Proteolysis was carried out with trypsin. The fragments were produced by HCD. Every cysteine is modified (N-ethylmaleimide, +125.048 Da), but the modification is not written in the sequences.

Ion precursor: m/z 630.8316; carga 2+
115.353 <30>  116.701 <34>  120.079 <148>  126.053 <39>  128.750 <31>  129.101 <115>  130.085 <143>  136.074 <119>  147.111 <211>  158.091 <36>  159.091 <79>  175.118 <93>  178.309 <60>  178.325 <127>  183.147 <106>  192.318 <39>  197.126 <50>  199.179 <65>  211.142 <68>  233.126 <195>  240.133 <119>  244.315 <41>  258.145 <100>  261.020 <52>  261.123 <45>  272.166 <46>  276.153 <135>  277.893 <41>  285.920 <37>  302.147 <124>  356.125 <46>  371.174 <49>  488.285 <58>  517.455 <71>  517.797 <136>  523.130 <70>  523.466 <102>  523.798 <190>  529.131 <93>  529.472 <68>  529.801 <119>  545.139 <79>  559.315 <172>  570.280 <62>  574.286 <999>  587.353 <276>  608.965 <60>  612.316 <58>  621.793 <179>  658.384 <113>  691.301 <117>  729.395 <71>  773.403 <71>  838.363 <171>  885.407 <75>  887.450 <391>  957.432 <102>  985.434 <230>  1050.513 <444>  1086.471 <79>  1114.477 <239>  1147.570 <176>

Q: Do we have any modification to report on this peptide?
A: Negative.

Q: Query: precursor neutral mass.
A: 1259.649 Da = 2 × (m/z − 1.00728).

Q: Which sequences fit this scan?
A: IPYNDVAALER [near certain, 99%]

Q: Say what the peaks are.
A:
- 175.12: y1 +R
- 488.29: y4 +ALE
- 559.32: y5 +A
- 658.38: y6 +V
- 773.40: y7 +D
- 887.45: y8 +N
- 1050.51: y9 +Y
- 1147.57: y10 +P
- 574.29: y10++
- 211.14: b2 +IP
- 158.09: y1-NH3
- 183.15: a2
- 136.07: Imm-Y

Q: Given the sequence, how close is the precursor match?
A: The error is -1.9 ppm relative to the theoretical m/z of 630.8328.

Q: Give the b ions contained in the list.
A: b2.

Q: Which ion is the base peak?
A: What appears at m/z 574.286 is y10++, namely the last 10 residues (PYNDVAALER), charge 2+.

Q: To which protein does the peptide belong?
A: ornithine aminotransferase (RHTO0S_05e00672g, A0A061ART7, Rhodotorula toruloides), residues 219 to 229; the same sequence is also encoded elsewhere (other genes: 2).